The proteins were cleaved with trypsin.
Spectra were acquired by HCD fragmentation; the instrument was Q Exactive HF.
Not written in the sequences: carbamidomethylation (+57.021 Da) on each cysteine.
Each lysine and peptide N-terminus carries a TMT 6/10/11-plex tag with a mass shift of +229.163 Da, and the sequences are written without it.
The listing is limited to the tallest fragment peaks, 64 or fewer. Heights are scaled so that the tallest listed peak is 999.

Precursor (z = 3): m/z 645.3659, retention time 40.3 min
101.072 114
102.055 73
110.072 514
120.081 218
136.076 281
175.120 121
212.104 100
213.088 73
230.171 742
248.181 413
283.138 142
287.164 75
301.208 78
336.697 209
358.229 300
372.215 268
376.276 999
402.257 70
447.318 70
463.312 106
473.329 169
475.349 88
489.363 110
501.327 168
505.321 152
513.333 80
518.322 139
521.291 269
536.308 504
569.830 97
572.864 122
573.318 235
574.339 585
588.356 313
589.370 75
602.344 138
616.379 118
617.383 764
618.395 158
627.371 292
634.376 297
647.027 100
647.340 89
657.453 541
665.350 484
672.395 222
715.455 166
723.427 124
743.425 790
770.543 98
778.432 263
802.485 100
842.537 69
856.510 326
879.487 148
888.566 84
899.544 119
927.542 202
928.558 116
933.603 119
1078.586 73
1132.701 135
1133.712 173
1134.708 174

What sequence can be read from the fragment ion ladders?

Charge 3+ and m/z 645.3659 put the neutral mass of the precursor at 1933.076 Da.

y series | from C-terminus | start H2O + H+ (19.018):
y1 376.276: +357.258 = K(+229.16)
y2 536.308: +160.032 = C(+57.02)
y3 665.350: +129.042 = E
y4 778.432: +113.082 = L/I
y5 879.487: +101.055 = T
y7 1078.586: +199.099 = possibly A + Q (order not shown)
Gap from the last y ion to MH+: 855.50 = a gap, not read here

Series: b; read from: N-terminus; start: a proton (1.007):
b? 573.318: +572.311 = a gap, not read here
b? 672.395: +99.077 = V
b? 743.425: +71.030 = A
b? 856.510: +113.085 = L/I
b? 927.542: +71.032 = A

b 927.542 plus y 879.487 differs from the neutral mass plus two protons by 128.06 = Q

These singly charged ions give only part of the sequence: <572.311>VALAQTLECK. Read L as L or I.

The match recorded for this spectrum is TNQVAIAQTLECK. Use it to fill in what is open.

572.311 Da is [TMT6plex]-TNQ, whose residues add up to 572.312.
Its calculated mass is 1933.071 Da, and the precursor gives 1933.076.

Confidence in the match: 0.99
Peak assignments: imm(Q) 101.072 | imm(E) 102.055 | whole tag 230.171 | y1+ 376.276 | y2+ 536.308 | b3+ 573.318 | y3-H2O+ 647.340 | y3+ 665.350 | b4+ 672.395 | b5+ 743.425 | y4+ 778.432 | b6+ 856.510 | y5+ 879.487 | b7+ 927.542 | y7+ 1078.586